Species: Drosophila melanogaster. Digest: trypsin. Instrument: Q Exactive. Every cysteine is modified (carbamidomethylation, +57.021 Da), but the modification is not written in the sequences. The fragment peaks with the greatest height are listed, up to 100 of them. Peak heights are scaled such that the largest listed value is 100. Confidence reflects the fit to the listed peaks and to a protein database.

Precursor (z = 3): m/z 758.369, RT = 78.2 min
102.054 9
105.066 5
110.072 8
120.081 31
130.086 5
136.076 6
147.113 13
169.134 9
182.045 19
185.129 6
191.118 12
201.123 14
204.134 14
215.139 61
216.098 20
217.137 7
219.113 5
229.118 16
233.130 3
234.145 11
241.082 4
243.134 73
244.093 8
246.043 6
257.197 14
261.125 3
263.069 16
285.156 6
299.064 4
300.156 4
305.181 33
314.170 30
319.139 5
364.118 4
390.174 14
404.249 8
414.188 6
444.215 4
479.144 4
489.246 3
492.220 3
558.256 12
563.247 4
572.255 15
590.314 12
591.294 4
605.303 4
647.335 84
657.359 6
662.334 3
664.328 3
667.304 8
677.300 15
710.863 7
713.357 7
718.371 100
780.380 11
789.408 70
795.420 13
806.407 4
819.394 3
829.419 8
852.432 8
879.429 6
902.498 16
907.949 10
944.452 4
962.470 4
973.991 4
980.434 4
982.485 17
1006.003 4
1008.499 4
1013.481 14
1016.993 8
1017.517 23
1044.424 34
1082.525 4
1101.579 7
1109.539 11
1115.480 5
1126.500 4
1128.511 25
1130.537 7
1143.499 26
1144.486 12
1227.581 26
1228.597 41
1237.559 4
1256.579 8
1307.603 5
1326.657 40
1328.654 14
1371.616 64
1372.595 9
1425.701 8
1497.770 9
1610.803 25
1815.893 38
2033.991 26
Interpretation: DM[Oxidation]TDILHSDVIDLAAGGEVTGK
Posterior probability: 99%
Bonds covered: 15 of 21; From protein: GH11706p (Dmel\CG14355, Q9VFM5); Organism: Drosophila melanogaster; Neutral mass: 2272.085 Da
Assignments:
mz,ion
102.054,immonium E
110.072,immonium H
130.086,y1-NH3
147.113,y1
204.134,y2
244.093,int GGE
263.069,b2
300.156,int DLA
305.181,y3
364.118,b3
404.249,y4
479.144,b4
563.247,b10-H2O(2+)
572.255,b10(2+)
590.314,y6
647.335,y7
677.300,b12-H2O(2+)
718.371,y8
789.408,y9
902.498,y10
980.434,b9-CH4SO
1017.517,y11
1044.424,b9
1143.499,b10
1256.579,b11
1307.603,b12-CH4SO
1371.616,b12
Likely interfering peptide: LEAFGFNAVVVDGHDVEELSK, 3+, precursor 759.04. Ions: y2 234.145, b2 243.134, b3 314.170, y10 1128.511, y11 1227.581, y12 1326.657, y15 1610.803